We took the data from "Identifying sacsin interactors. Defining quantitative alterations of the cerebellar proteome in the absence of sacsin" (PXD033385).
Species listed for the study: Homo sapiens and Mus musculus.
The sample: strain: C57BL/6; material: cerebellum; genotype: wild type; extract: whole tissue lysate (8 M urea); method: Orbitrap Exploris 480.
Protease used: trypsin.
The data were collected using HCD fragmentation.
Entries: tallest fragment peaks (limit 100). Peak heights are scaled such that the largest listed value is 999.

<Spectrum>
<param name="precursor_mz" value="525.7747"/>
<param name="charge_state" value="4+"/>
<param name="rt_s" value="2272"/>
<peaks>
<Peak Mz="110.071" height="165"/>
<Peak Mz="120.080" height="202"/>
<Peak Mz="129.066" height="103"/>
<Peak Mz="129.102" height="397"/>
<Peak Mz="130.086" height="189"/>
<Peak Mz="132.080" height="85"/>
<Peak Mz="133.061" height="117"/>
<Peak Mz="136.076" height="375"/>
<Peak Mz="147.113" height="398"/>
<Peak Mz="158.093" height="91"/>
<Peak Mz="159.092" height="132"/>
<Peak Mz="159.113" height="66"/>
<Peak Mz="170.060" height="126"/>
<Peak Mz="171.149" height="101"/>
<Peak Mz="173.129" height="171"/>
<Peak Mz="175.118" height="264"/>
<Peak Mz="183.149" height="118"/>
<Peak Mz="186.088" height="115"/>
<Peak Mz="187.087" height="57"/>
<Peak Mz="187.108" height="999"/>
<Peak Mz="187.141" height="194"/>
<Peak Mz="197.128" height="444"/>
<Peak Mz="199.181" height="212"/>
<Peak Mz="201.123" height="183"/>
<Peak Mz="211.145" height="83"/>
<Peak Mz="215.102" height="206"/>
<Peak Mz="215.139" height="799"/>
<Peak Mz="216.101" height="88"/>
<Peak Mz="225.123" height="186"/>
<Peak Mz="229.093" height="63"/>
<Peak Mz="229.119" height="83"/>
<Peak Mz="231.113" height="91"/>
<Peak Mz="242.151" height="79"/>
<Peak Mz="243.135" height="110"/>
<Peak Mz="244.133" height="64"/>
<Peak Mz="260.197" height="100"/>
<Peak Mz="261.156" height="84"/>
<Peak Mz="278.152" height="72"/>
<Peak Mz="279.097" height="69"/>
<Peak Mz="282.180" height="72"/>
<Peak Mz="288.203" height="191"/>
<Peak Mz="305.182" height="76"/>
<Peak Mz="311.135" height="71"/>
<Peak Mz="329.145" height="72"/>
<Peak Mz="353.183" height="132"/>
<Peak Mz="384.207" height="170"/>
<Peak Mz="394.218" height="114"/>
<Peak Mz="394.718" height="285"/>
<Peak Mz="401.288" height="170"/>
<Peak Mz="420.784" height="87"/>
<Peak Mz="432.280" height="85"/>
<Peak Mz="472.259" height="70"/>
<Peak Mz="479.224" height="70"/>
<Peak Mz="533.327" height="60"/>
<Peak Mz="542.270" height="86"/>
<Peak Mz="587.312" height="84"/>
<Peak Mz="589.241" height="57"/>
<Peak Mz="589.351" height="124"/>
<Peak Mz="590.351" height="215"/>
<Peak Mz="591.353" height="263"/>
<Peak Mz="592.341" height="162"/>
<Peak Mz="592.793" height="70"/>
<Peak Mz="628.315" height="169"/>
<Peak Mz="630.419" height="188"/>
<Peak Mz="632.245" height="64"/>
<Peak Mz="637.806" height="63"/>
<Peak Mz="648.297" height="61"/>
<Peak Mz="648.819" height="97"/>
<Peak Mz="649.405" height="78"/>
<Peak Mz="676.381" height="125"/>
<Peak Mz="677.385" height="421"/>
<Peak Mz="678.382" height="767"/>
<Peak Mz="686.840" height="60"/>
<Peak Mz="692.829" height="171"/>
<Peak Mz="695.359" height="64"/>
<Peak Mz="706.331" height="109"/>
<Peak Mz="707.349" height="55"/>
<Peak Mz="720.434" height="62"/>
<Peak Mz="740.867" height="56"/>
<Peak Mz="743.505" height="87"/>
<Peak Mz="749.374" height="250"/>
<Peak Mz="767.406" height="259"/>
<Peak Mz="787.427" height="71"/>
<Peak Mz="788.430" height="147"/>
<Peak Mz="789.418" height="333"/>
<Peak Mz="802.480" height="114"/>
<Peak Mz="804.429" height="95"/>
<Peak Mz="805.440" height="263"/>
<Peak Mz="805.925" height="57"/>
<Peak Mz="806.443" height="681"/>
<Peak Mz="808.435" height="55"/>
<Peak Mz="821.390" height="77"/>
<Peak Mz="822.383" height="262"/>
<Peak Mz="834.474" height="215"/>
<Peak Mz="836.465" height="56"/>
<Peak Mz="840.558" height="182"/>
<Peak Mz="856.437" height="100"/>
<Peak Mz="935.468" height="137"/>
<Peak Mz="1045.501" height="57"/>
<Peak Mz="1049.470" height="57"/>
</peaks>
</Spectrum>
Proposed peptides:
- QFITILEATHRNQSAENK (good, 85%)
Modified residues: none; Bond coverage: 9 of 17; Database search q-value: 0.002; Organism: Mus musculus; Observed mass: 2099.070 Da
Fragment matches:
y1 147.113
y2 261.156
y9²⁺ 542.270
y10²⁺ 592.793
y11²⁺ 628.315
y12²⁺ 692.829
y13²⁺ 749.374
y14²⁺ 805.925
y15²⁺ 856.437
y1-H2O 129.102
y1-NH3 130.086
y2-NH3 244.133
y3-NH3²⁺ 187.087
y13-NH3²⁺ 740.867
b4-H2O 472.259
immonium H 110.071
immonium F 120.080